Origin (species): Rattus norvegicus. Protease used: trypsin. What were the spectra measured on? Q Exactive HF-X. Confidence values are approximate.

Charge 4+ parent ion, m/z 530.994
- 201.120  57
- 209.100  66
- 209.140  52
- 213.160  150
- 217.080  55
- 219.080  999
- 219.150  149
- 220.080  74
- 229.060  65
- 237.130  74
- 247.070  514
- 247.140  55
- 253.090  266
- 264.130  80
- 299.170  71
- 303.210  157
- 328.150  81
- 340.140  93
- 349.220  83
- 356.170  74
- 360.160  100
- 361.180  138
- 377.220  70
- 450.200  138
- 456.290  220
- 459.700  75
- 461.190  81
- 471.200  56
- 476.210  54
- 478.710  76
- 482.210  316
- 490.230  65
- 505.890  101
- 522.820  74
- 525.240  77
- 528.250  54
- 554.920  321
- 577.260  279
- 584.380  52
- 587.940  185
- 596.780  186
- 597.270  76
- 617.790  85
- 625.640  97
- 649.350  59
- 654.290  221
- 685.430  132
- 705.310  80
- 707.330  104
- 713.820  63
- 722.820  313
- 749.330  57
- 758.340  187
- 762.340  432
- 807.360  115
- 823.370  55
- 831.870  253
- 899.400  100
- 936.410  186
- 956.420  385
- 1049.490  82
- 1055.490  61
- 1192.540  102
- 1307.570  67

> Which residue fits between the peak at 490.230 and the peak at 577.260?
The match is serine (S): gap 87.030, residue mass 87.032.

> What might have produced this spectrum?
DMLVFAHDHVGHGQSEGER
Probability correct: 0.99

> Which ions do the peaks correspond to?
361.180 y_3
490.230 y_4
577.260 y_5
705.310 y_6
762.340 y_7
899.400 y_8
450.200 y_8^2
956.420 y_9
478.710 y_9^2
1055.490 y_10
528.250 y_10^2
1192.540 y_11
596.780 y_11^2
1307.570 y_12
654.290 y_12^2
722.820 y_13^2
482.210 y_13^3
758.340 y_14^2
505.890 y_14^3
831.870 y_15^2
554.920 y_15^3
587.940 y_16^3
625.640 y_17^3
247.070 b_2
360.160 b_3
356.170 b_9^3
713.820 y_13-H2O^2
749.330 y_14-H2O^2
823.370 y_15-NH3^2
229.060 b_2-H2O
807.360 b_15-H2O^2
219.080 a_2
213.160 internal LV
217.080 internal SE
461.190 internal AHDH
471.200 internal FAHD